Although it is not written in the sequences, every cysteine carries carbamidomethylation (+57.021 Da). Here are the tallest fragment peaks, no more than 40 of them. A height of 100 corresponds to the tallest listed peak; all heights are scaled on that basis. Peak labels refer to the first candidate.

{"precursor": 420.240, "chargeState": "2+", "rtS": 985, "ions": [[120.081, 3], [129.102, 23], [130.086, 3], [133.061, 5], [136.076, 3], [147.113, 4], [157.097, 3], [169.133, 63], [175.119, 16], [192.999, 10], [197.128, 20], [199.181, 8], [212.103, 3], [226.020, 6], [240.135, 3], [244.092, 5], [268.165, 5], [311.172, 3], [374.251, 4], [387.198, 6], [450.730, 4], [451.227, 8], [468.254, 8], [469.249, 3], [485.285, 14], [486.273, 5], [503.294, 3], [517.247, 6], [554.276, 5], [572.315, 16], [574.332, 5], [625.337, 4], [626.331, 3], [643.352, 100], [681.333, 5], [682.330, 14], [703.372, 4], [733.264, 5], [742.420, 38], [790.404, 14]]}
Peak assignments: 169.133 (a2); 175.119 (y1); 197.128 (b2); 212.103 (int PN); 268.165 (b3); 311.172 (int PNV); 468.254 (y4-NH3); 485.285 (y4); 572.315 (y5); 625.337 (y6-H2O); 626.331 (y6-NH3); 643.352 (y6); 742.420 (y7)
Likeliest peptide: PVASPNVR
Confidence in the match: secure, 99%
PTMs: none
Chemical formula: C36H62N12O11
Share of listed intensity explained: 64%
Cleavages seen: 5 of 7
Stretches of unproven order: P5-V7

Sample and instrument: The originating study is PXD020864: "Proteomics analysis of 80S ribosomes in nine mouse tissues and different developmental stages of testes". The biological material was derived from Mus musculus. Sample details: material: liver; time: adult; extract: 80S ribosome (monosome) proteins. Cleaved with trypsin. MS/MS on Orbitrap Fusion Lumos, fragmentation by HCD.